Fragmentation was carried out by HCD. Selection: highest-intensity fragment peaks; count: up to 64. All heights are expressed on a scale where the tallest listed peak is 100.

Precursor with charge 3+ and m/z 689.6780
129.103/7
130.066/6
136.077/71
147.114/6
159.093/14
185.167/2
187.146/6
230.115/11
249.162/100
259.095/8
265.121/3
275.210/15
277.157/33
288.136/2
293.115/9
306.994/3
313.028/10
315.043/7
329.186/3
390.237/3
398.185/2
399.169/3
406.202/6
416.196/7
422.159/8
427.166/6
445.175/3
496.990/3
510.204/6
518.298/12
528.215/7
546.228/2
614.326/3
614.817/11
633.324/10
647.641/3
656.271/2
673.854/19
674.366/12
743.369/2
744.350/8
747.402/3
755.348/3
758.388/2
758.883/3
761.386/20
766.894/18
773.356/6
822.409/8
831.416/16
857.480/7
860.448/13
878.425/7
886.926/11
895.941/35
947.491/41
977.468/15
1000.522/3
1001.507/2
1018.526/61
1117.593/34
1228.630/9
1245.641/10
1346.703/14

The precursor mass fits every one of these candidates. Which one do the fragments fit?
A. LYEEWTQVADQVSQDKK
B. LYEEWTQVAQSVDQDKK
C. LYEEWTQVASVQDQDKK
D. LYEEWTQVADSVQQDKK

It is C, LYEEWTQVASVQDQDKK.

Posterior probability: 0.99
Labelled peaks: 129.103 = y1-H2O, 136.077 = imm Y, 147.114 = y1, 159.093 = imm W, 230.115 = TQ internal, 249.162 = a2, 259.095 = EE internal, 265.121 = YE-CO internal, 275.210 = y2, 277.157 = b2, 288.136 = WT internal, 293.115 = YE internal, 329.186 = TQV internal, 390.237 = y3, 398.185 = WTQ-H2O internal, 406.202 = b3, 416.196 = WTQ internal, 422.159 = YEE internal, 427.166 = EEW-H2O internal, 445.175 = EEW internal, 518.298 = y4, 614.326 = y11-H2O(2+), 614.817 = y11-NH3(2+), 633.324 = y5, 673.854 = y12(2+), 743.369 = y6-H2O, 744.350 = y6-NH3, 758.388 = y13-NH3(2+), 758.883 = y13-NH3(2+) iso1, 761.386 = y6, 766.894 = y13(2+), 822.409 = y14-H2O(2+), 831.416 = y14(2+), 860.448 = y7, 886.926 = y15-H2O(2+), 895.941 = y15(2+), 947.491 = y8, 977.468 = y16(2+), 1000.522 = y9-H2O, 1001.507 = y9-NH3, 1018.526 = y9, 1117.593 = y10, 1228.630 = y11-NH3, 1245.641 = y11, 1346.703 = y12